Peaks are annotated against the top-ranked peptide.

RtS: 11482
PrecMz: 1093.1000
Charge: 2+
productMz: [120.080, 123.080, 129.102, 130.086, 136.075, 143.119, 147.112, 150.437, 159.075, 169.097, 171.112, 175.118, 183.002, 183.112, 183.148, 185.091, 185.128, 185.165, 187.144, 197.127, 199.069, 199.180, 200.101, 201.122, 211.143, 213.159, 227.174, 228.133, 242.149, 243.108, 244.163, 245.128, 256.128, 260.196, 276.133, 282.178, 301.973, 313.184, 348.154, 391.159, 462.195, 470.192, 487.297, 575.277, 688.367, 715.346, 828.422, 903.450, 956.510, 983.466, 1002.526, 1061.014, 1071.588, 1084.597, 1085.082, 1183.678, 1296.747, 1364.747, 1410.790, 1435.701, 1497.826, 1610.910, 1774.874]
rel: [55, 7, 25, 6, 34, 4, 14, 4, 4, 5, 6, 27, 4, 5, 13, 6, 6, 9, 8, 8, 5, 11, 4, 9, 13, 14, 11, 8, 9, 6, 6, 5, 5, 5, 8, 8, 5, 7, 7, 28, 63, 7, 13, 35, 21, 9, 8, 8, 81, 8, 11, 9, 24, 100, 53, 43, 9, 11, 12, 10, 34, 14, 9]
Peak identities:
175.12 y1 +R
487.30 y4 +IQA
956.51 y9
1084.60 y10 +K
1183.68 y11 +V
1296.75 y12 +I
1410.79 y13 +N
1497.83 y14 +S
1610.91 y15 +L
391.16 b3 +(carb)-AFE
462.20 b4 +A
575.28 b5 +L
688.37 b6 +L
1002.53 b9 +SNI
143.12 internal VA-28
159.08 internal AS
171.11 internal VA
183.11 internal LS-18
185.13 internal AL
185.17 internal IV-28
197.13 internal PV
199.18 internal LL-28
200.10 internal QA
201.12 internal LS
213.16 internal IV
227.17 internal LL
228.13 internal NI
242.15 internal IQ
313.18 internal IQA
348.15 internal FEA
120.08 Imm-F
Interpretation: (carb)-AFEALLSNIVKPVASDIQAR (prob. 99%)
Calculated monoisotopic mass: 2184.1903 Da
Neutral mass: 2184.185 Da
Residues whose order the peaks leave open: A1-E3, P12-D16, I17-A19

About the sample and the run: Sample from Homo sapiens. Conditions of this sample: run type: fraction series; strain: HEK293; material: cells; dose: 1 mg peptide; fraction: 02. The proteins had been digested by trypsin. Method used for fragmentation: HCD.